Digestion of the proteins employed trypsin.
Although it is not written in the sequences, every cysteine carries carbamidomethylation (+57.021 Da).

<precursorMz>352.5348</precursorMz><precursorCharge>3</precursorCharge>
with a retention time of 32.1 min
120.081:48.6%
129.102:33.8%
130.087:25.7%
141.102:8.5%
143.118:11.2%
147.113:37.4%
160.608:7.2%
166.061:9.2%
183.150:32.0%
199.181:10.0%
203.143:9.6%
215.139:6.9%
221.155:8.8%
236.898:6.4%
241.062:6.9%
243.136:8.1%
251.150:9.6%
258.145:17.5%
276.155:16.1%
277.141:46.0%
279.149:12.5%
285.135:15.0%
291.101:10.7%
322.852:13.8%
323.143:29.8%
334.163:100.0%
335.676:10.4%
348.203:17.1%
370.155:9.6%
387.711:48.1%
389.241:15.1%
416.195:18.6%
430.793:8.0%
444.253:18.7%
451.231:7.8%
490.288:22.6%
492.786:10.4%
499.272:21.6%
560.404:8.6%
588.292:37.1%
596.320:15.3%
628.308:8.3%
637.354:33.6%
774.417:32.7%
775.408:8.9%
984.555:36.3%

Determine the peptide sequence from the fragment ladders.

Neutral precursor mass: 1054.583 Da, from m/z 352.5348 at charge 3+.

Reading from the C-terminal end, the y series starts at water plus a proton (19.018):
y1 147.113: +128.095 = K
y2 276.155: +129.042 = E
y3 389.241: +113.086 = L/I
y4 490.288: +101.047 = T
y5 637.354: +147.066 = F
y6 774.417: +137.063 = H
y8 984.555: +210.138 = a gap, perhaps L/I + P
The last y ion falls 71.03 short of MH+, which corresponds to A

The steps fix A(210.138 Da)HFTLEK, where a mass stands for residues that they leave open. I and L are not distinguished.

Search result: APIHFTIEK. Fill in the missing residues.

- PI: calculated 210.137, observed 210.138
Its calculated mass is 1054.581 Da, and the precursor gives 1054.583.

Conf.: 99%
Peak assignments: {"y1 +K": 147.113, "y2 +E": 276.155, "y3 +I": 389.241, "y4 +T": 490.288, "y5 +F": 637.354, "y6 +H": 774.417, "y6²⁺": 387.711, "y7²⁺ +I": 444.253, "y8 +P": 984.555, "y8²⁺": 492.786, "y1-H2O": 129.102, "y1-NH3": 130.087, "y2-H2O": 258.145, "a2": 141.102, "internal-PIH": 348.203, "internal-PIHFT": 596.320, "immonium F": 120.081}